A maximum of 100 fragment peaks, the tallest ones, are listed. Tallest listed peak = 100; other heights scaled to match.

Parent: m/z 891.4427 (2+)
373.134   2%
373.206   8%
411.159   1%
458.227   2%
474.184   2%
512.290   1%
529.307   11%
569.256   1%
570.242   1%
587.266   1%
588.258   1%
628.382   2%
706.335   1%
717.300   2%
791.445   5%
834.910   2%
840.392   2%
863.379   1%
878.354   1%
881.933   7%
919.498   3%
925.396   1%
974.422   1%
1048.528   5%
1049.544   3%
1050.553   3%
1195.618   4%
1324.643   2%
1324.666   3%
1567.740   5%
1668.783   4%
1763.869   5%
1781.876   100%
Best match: LTNEEFEQYVRPEK
Assignment confidence: 0.99
Mods: none
Chemical formula: C79H120N20O27
Calculated monoisotopic mass: 1780.8632 Da
Backbone bonds with an ion: 10 of 13
Protein: Fumarate hydratase class II (fumC, Q9A6I5)
Taxon: Caulobacter vibrioides
Order not fixed by the main ion series: N3-E4, P12-K14
Explained peaks:
- 373.134: int NEE
- 373.206: y_3
- 458.227: b_4
- 474.184: int TNEE
- 512.290: y_4-NH3
- 529.307: y_4
- 569.256: b_5-H2O
- 570.242: b_5-NH3
- 587.266: b_5
- 628.382: y_5
- 717.300: b_6-NH3
- 791.445: y_6
- 834.910: y_13++
- 863.379: b_7
- 919.498: y_7
- 974.422: b_8-NH3
- 1048.528: y_8
- 1195.618: y_9
- 1324.643: y_10
- 1567.740: y_12
- 1668.783: y_13
- 1781.876: p

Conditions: Material from Caulobacter vibrioides NA1000 was analysed. Conditions of this sample: strain: NA1000; material: whole cells. Digestion protease: trypsin. For these measurements the instrument was timsTOF Pro.